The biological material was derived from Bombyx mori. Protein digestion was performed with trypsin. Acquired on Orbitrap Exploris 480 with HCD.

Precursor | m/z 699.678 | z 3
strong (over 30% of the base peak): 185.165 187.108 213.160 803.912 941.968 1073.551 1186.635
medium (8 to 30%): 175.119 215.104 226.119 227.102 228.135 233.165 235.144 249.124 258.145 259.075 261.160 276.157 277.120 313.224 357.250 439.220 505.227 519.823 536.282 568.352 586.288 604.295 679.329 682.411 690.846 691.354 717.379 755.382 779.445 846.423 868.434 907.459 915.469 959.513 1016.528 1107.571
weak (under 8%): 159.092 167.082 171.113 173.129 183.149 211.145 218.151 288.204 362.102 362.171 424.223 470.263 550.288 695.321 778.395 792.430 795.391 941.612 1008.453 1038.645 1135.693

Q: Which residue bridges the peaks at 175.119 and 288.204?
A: A residue mass of 113.084, that of leucine or isoleucine (L/I), matches the observed gap of 113.085.

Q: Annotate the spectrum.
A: 175.119: y1, 288.204: y2, 915.469: y7, 691.354: y10^2, 755.382: y11^2, 803.912: y12^2, 868.434: y13^2, 941.968: y14^2, 215.104: b2, 362.171: b3, 795.391: y12-17^2, 1008.453: b8-18, 187.108: a2, 159.092: Imm-W

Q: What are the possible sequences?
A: DVFEPQFYRPWENTLR
Match confidence: 0.99
Probable second peptide in the scan: LVLGGLEIVGDDAK/2 at m/z 699.89, with 213.160: b2, 218.151: y2, 505.227: y5, 604.295: y6, 682.411: b7, 717.379: y7, 846.423: y8, 959.513: y9, 1016.528: y10, 1073.551: y11, 1186.635: y12